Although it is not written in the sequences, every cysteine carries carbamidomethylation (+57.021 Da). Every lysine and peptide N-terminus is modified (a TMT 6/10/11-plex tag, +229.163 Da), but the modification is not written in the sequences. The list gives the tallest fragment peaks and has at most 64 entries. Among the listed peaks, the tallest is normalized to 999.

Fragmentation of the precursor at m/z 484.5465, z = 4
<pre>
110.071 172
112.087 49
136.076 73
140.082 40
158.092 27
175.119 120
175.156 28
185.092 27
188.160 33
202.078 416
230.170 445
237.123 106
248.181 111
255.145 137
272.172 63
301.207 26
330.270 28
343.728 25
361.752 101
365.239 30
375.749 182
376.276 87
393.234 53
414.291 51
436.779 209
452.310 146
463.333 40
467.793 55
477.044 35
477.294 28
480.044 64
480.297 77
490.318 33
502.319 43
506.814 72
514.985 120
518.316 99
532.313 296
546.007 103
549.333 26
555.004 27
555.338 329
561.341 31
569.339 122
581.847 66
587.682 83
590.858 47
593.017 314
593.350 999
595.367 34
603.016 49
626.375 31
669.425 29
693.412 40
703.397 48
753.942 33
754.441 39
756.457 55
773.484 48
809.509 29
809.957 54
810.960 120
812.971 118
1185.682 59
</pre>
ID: YKPSEVSGKPR [0.99]
PTMs: only the fixed ones
Elemental formula: C79[13C]12H150N19[15N]3O23
Mass error: +0.6 ppm
Explained intensity: 40%
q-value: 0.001
Protein: Zinc carboxypeptidase (EU348_19330, A0A411DSA7)
Measured neutral mass: 1934.157 Da
Residues the ladder does not order: P3-S4, G8-K9
Assigned peaks: imm R-NH3 at 112.087 | imm Y at 136.076 | y1-NH3 at 158.092 | y1 at 175.119 | int(PS) at 185.092 | whole tag at 230.170 | y2-NH3 at 255.145 | y2 at 272.172 | y4^2 at 343.728 | a1 at 365.239 | b2^2 at 375.749 | b1 at 393.234 | y6^2 at 436.779 | b4^2 at 467.793 | precursor-H2O^4 at 480.044 | precursor-H2O^4 isotope at 480.297 | int(SGK) at 502.319 | y10^3 at 514.985 | b5^2 at 532.313 | b9^3 at 555.338 | b6^2 at 581.847 | y4-NH3 at 669.425 | y5-NH3 at 756.457 | y5 at 773.484 | y9 at 1185.682

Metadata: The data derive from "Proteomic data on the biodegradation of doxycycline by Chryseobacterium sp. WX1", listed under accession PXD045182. In terms of species, the sample is from Chryseobacterium sp. P567. The sample: strain: WX1; material: cells; time: 24 h; medium: doxycycline degradation medium. For digestion, trypsin was used. Note that the data were acquired on Orbitrap Exploris 480 with HCD fragmentation.